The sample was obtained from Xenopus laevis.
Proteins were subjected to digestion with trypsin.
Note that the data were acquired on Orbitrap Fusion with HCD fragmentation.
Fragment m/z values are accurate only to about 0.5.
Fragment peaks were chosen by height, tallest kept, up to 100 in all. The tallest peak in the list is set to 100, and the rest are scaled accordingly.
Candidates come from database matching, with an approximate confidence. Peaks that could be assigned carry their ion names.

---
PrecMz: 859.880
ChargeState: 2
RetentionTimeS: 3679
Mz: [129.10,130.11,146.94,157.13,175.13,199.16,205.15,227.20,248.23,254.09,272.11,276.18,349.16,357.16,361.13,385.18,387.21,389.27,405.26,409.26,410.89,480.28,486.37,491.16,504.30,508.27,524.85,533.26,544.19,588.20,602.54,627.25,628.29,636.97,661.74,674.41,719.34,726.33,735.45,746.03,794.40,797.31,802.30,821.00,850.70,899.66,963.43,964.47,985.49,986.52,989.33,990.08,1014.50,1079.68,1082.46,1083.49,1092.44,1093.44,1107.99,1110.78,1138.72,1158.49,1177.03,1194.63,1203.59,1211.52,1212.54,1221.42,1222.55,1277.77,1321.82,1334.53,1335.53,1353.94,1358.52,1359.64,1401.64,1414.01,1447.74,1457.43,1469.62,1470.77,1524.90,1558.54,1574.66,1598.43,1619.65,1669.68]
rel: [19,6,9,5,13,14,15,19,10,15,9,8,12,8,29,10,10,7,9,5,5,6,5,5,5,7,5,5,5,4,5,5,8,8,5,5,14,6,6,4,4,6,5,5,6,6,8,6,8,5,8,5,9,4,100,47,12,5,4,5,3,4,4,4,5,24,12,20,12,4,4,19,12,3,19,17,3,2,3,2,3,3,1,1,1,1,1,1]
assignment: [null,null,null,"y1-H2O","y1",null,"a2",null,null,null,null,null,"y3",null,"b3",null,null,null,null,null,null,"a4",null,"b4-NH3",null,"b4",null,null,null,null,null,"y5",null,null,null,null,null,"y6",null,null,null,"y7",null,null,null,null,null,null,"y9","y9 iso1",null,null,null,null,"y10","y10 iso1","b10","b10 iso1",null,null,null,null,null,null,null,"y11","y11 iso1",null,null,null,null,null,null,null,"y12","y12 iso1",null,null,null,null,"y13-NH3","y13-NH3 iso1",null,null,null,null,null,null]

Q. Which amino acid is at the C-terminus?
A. Arginine, i.e. R.

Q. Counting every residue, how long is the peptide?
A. It contains 15 residues.

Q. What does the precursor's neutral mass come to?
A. First m/z − 1.00728, then × 2: 1717.745 Da.

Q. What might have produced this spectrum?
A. TMQFEPSTAVYDACR 99%